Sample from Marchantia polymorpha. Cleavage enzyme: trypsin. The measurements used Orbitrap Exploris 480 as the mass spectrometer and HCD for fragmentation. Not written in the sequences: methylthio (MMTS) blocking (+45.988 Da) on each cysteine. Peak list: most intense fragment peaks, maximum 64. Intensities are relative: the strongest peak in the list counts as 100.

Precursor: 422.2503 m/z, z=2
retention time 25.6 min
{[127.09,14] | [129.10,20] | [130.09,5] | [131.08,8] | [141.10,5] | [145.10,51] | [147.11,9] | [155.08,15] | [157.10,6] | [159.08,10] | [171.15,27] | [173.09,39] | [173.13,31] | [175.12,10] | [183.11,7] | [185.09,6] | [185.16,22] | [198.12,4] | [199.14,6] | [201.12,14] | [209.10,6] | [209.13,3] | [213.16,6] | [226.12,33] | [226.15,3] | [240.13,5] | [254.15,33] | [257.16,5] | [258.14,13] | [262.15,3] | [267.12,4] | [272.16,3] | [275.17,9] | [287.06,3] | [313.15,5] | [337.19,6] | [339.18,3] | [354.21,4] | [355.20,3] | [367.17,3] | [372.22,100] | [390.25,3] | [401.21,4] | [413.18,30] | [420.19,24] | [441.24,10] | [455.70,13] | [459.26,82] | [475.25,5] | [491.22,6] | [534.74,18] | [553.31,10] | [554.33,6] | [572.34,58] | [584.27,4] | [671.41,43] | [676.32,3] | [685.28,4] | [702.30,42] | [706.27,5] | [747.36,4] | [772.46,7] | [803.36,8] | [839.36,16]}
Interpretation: ATVISPQK (0.99)
Modifications: none | Elemental formula: C37H66N10O12 | Error: -0.1 ppm | Share of listed intensity explained: 67% | Backbone bonds with an ion: 7 of 7 | Residues whose order the peaks leave open: none
Labelled peaks:
  129.10 y1-18
  130.09 y1-17
  145.10 a2
  147.11 y1
  155.08 b2-18
  157.10 internal-SP-28
  173.09 b2
  173.13 internal-TV-28
  183.11 internal-TV-18
  185.09 internal-SP
  185.16 internal-VI-28
  198.12 internal-PQ-28
  201.12 internal-TV
  213.16 internal-VI
  226.12 internal-PQ
  254.15 b3-18
  257.16 y2-18
  258.14 y2-17
  272.16 b3
  275.17 y2
  313.15 internal-SPQ
  354.21 y3-18
  355.20 y3-17
  372.22 y3
  441.24 y4-18
  459.26 y4
  554.33 y5-18
  572.34 y5
  671.41 y6
  772.46 y7